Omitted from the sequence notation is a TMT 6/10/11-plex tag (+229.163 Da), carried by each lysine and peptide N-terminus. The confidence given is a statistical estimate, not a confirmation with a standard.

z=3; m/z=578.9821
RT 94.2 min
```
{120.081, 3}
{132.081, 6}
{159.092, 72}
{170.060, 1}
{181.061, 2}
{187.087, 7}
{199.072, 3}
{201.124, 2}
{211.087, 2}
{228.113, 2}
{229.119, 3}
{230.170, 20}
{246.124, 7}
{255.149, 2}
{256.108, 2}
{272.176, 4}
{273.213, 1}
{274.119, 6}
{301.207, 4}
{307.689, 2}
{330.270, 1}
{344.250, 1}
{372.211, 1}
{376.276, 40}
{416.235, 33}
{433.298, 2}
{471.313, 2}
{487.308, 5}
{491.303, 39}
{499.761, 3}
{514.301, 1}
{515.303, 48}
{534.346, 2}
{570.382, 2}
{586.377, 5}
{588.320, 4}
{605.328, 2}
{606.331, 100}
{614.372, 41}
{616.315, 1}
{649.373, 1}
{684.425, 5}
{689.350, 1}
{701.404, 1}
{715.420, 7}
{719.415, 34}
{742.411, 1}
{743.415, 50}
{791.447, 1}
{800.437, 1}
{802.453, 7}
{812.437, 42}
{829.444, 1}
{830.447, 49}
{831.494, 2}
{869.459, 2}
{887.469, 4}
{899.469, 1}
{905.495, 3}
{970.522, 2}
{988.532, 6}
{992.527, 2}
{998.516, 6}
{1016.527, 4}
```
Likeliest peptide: ADVVESWIDDK
Confidence: high
Close rivals: none found
Modified residues: only the fixed ones | Chemical formula: C72[13C]8H125N15[15N]2O25 | Error: +0.2 ppm | Cleavages seen: 10 of 10 | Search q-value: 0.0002 | Residues the ladder does not order: none
Fragment annotation:
- 159.09: immonium W
- 201.12: internal VE-CO
- 229.12: internal VE
- 230.17: intact tag
- 246.12: internal SW-CO
- 256.11: internal SW-H2O
- 273.21: a1
- 274.12: internal SW
- 301.21: b1
- 376.28: y1
- 416.24: b2
- 487.31: a3
- 491.30: y2
- 515.30: b3
- 586.38: a4
- 588.32: y3-H2O
- 606.33: y3
- 614.37: b4
- 701.40: y4-H2O
- 715.42: a5
- 719.42: y4
- 743.42: b5
- 802.45: a6
- 812.44: b6-H2O
- 830.45: b6
- 905.50: y5
- 988.53: a7
- 992.53: y6
- 998.52: b7-H2O
- 1016.53: b7

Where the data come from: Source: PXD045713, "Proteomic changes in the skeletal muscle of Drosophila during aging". Sample origin: Drosophila melanogaster. Conditions of this sample: run type: fraction series; strain: w1118; material: thorax (skeletal muscle), male; mixed conditions: age 1 week and 8 weeks; fraction: 11. Protease used: trypsin. The measurements used Orbitrap Fusion as the mass spectrometer and HCD for fragmentation.